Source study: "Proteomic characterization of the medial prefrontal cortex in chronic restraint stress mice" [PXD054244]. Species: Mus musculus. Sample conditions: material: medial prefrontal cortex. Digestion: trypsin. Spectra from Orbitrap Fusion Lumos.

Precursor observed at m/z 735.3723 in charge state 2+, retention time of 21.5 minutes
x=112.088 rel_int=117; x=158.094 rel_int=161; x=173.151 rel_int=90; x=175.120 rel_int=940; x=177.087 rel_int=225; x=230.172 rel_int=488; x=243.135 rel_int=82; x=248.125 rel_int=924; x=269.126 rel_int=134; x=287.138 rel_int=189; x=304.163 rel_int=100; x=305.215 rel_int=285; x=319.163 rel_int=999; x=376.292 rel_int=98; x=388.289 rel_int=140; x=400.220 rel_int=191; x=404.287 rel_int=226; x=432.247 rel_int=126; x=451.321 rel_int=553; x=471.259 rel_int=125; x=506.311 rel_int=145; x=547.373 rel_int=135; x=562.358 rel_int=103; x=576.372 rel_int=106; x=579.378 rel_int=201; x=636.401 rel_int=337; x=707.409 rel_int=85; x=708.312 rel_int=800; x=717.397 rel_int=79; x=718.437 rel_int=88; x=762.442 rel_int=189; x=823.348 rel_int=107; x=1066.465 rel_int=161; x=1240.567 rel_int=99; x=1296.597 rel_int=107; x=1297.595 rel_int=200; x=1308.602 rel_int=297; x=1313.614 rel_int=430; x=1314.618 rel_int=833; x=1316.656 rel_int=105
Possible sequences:
#1 [TMTpro]-VTAADC[Carbamidomethyl]AGASSR, good
Formula: C52[13C]7H101N17[15N]2O22S
Error: +2.4 ppm
Intensity explained: 31%
Taxon: Mus musculus
Neutral mass: 1468.730 Da
Assignments: 112.088 immonium R-NH3; 158.094 y(1)-NH3; 175.120 y(1); 287.138 internal AGAS; 305.215 intact tag; 376.292 a(1); 404.287 b(1); 576.372 b(3); 708.312 y(7); 762.442 b(5); 823.348 y(8); 1066.465 y(11)